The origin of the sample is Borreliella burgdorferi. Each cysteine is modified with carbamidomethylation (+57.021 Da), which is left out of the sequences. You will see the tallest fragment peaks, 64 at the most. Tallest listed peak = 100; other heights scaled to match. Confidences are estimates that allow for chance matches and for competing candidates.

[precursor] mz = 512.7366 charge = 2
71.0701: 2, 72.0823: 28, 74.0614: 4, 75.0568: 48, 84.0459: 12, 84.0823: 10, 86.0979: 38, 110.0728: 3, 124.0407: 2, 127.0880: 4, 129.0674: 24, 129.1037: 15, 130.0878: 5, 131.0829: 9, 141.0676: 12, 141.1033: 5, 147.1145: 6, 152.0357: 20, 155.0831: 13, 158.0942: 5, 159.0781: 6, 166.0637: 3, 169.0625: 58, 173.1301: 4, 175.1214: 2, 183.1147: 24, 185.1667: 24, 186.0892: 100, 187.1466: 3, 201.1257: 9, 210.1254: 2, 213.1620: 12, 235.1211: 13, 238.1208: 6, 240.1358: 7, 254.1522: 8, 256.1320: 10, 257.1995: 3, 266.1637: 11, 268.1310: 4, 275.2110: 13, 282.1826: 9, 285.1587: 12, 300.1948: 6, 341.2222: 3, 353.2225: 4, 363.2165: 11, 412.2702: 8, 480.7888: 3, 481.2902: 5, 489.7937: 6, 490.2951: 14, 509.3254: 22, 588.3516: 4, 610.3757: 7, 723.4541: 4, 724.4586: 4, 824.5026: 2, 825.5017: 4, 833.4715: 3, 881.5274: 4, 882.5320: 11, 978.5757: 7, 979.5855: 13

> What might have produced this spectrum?
NAM(ox)T(ph)VHKK
Estimated probability: 99%

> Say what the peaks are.
immonium V 72.0823
immonium K-NH3 84.0823
immonium H 110.0728
y1-H2O 129.1037
y1-NH3 130.0878
y1 147.1145
a2 158.0942
b2-NH3 169.0625
b2 186.0892
y2-H2O 257.1995
y2 275.2110
y3 412.2702